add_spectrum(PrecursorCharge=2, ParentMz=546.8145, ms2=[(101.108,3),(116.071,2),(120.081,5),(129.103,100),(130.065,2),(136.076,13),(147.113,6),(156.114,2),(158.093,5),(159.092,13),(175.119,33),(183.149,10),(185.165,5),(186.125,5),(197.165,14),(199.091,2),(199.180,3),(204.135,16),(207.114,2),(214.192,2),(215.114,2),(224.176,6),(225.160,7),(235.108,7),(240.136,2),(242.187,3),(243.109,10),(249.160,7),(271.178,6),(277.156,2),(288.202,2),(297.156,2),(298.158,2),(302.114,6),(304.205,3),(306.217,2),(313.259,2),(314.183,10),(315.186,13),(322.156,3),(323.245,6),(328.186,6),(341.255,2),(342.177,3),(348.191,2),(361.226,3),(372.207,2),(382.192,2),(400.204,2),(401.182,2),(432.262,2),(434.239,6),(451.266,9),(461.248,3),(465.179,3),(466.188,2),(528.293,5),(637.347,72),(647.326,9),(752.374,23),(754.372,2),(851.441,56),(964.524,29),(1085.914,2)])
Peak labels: 175.12 [y1] | 288.20 [y2] | 451.27 [y3] | 637.35 [y4] | 752.37 [y5] | 851.44 [y6] | 964.52 [y7] | 242.19 [b2] | 341.26 [b3] | 158.09 [y1-NH3] | 271.18 [y2-NH3] | 434.24 [y3-NH3] | 224.18 [b2-H2O] | 225.16 [b2-NH3] | 323.25 [b3-H2O] | 101.11 [a1] | 214.19 [a2] | 313.26 [a3] | 249.16 [internal YL-CO] | 277.16 [internal YL] | 302.11 [internal DW] | 328.19 [internal LVD] | 401.18 [internal VDW] | 465.18 [internal DWY] | 136.08 [Imm-Y] | 159.09 [Imm-W]
Best hit: KLVDWYLR, probability 99%
PTMs: none
Formula: C53H81N13O12
Calculated monoisotopic mass: 1091.6128 Da
Precursor mass error: +1.5 ppm
Bonds covered: 7 of 7
Taxon: Neurospora crassa
Stretches of unproven order: none

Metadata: Species: Neurospora crassa. Recorded for this sample: strain: FGSC 2489; genotype: wild type; medium: Vogel's salts, pre-grown on 2% sucrose; treatment: D-galacturonic acid + L-rhamnose; dose: 1 mM each; time: 2 minute. Protein cleavage by trypsin. Acquisition was done on Q Exactive.